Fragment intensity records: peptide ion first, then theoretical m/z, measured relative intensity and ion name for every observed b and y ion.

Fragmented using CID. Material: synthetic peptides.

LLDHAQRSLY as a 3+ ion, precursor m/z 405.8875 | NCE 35
182.081 5 y1
227.175 7 b2
369.201 2 y6^2+
437.730 3 y7^2+
461.249 6 b8^2+
479.261 1 b4
495.244 100 y8^2+
517.791 8 b9^2+
551.786 64 y9^2+
737.394 1 y6

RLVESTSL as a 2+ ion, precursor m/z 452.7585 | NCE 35
132.102 10 y1
219.134 49 y2
270.192 2 b2
320.182 8 y3
343.695 4 b6^2+
369.261 27 b3
387.211 26 b7^2+
407.214 17 y4
498.303 22 b4
536.256 15 y5
585.336 17 b5
635.325 2 y6
686.383 91 b6
773.415 100 b7

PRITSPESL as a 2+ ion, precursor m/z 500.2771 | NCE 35
219.134 29 y2
254.161 3 b2
326.692 4 b6^2+
367.245 4 b3
391.214 16 b7^2+
434.730 100 b8^2+
445.229 35 y4
468.293 22 b4
532.261 11 y5
555.325 51 b5
633.309 1 y6
652.378 1 b6
746.393 2 y7
781.420 64 b7
868.452 13 b8

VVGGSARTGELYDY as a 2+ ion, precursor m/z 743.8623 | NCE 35
297.108 17 y2
460.171 13 y3
471.256 2 b6
514.280 7 b11^2+
573.255 12 y4
587.772 4 y10^2+
595.812 23 b12^2+
627.357 15 b7
644.794 36 y12^2+
653.325 100 b13^2+
694.328 5 y13^2+
702.298 2 y5
728.405 4 b8
759.320 2 y6
785.426 5 b9
860.367 9 y7
914.469 30 b10
1016.468 8 y8
1027.553 49 b11
1087.505 7 y9
1174.537 3 y10
1190.616 41 b12
1231.559 3 y11
1288.580 28 y12
1305.643 3 b13

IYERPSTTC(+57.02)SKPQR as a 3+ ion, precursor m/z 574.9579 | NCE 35
175.119 5 y1
264.666 1 y4^2+
277.155 8 b2
303.178 2 y2
308.182 2 y5^2+
388.198 9 y6^2+
400.230 80 y3
406.197 1 b3
424.219 1 b7^2+
438.721 6 y7^2+
474.743 4 b8^2+
489.245 4 y8^2+
528.325 13 y4
532.761 2 y9^2+
554.758 15 b9^2+
562.298 11 b4
581.288 3 y10^2+
598.274 4 b10^2+
615.357 33 y5
659.351 20 b5
662.322 4 b11^2+
710.848 1 b12^2+
723.860 95 y12^2+
746.383 4 b6
775.388 26 y6
805.391 100 y13^2+
847.431 8 b7
876.436 4 y7
948.479 12 b8
1108.509 7 b9
1161.568 2 y10
1195.541 10 b10
1323.636 1 b11

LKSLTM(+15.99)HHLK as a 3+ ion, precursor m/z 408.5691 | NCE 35
130.602 2 y2^2+
147.113 2 y1
242.186 11 b2
260.197 3 y2
341.179 2 y5^2+
345.696 1 b6^2+
391.703 7 y6^2+
397.256 20 y3
448.245 5 y7^2+
482.755 28 b8^2+
491.761 100 y8^2+
534.315 4 y4
539.297 13 b9^2+
555.808 20 y9^2+
681.350 1 y5
782.398 2 y6

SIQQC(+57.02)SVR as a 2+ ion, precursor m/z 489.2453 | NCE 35
175.119 7 y1
201.123 12 b2
274.187 5 y2
329.182 10 b3
361.219 10 y3
389.187 100 y6^2+
445.729 2 y7^2+
457.241 6 b4
521.250 15 y4
617.271 4 b5
649.309 30 y5
704.303 2 b6
777.367 50 y6
803.372 2 b7

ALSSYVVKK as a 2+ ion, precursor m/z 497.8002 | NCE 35
147.113 4 y1
185.128 21 b2
272.160 6 b3
275.208 8 y2
318.708 2 y5^2+
362.224 2 y6^2+
374.276 11 y3
405.740 73 y7^2+
424.747 1 b8^2+
462.282 28 y8^2+
473.345 15 y4
522.256 3 b5
621.324 5 b6
636.408 16 y5
720.393 5 b7
723.440 23 y6
810.472 100 y7
848.488 4 b8

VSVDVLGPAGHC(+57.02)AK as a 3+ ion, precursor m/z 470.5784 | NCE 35
187.108 14 b2
286.176 1 b3
370.679 5 y7^2+
399.190 31 y8^2+
401.203 4 b4
455.732 28 y9^2+
500.271 3 b5
505.266 11 y10^2+
515.240 1 y4
562.779 35 y11^2+
572.261 2 y5
612.314 89 y12^2+
613.356 100 b6
655.830 89 y13^2+
740.351 3 y7
797.372 4 y8

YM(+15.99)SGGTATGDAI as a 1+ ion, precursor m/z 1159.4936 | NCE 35
398.138 2 b3
476.235 3 y5
547.272 9 y6
613.229 16 b6
648.320 21 y7
684.266 16 b7
705.341 14 y8
762.363 14 y9
785.313 26 b8
842.335 5 b9
849.395 71 y10
957.362 100 b10
996.430 9 y11
1028.399 69 b11

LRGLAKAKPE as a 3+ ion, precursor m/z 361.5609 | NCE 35
148.060 5 y1
222.626 2 y4^2+
245.113 63 y2
256.171 5 b5^2+
270.192 3 b2
286.674 18 y5^2+
320.219 6 b6^2+
322.192 15 y6^2+
327.214 6 b3
355.737 55 b7^2+
373.208 8 y3
407.245 6 y8^2+
419.785 40 b8^2+
440.298 31 b4
444.245 77 y4
468.311 19 b9^2+
485.296 5 y9^2+
511.335 100 b5
572.340 15 y5
639.430 6 b6
643.377 3 y6
710.467 3 b7

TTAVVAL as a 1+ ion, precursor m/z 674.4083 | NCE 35
203.103 1 b2
274.140 4 b3
302.207 3 y3
373.208 33 b4
401.276 5 y4
472.313 89 y5
543.314 100 b6

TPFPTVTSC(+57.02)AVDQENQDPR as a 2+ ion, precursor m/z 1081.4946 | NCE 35
346.176 3 b3
387.199 4 y3
443.229 2 b4
515.257 2 y4
544.277 3 b5
550.752 1 y9^2+
629.300 16 y5
643.345 12 b6
709.802 2 y12^2+
744.393 4 b7
758.343 12 y6
760.326 2 y13^2+
809.860 1 y14^2+
831.425 3 b8
886.401 49 y7
908.910 67 y16^2+
982.444 48 y17^2+
991.455 5 b9
1001.428 54 y8
1030.971 9 y18^2+
1100.497 19 y9
1161.561 17 b11
1171.534 18 y10
1276.588 39 b12
1331.564 23 y11
1404.646 4 b13
1418.596 29 y12
1519.644 57 y13
1533.689 9 b14
1618.713 10 y14
1647.732 2 b15
1719.760 5 y15
1775.791 6 b16
1816.813 18 y16
1890.817 100 b17
1963.881 4 y17

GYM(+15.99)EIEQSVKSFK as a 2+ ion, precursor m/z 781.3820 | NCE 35
294.181 9 y2
368.127 9 b3
381.213 36 y3
497.170 18 b4
509.308 23 y4
533.301 5 y9^2+
597.822 9 y10^2+
608.377 14 y5
610.254 14 b5
671.340 50 y11^2+
695.409 36 y6
708.329 5 b12^2+
739.297 14 b6
752.871 14 y12^2+
823.467 36 y7
867.355 5 b7
952.510 100 y8
954.387 9 b8
1053.456 9 b9
1065.594 41 y9
1194.636 27 y10
1268.583 9 b11
1415.651 14 b12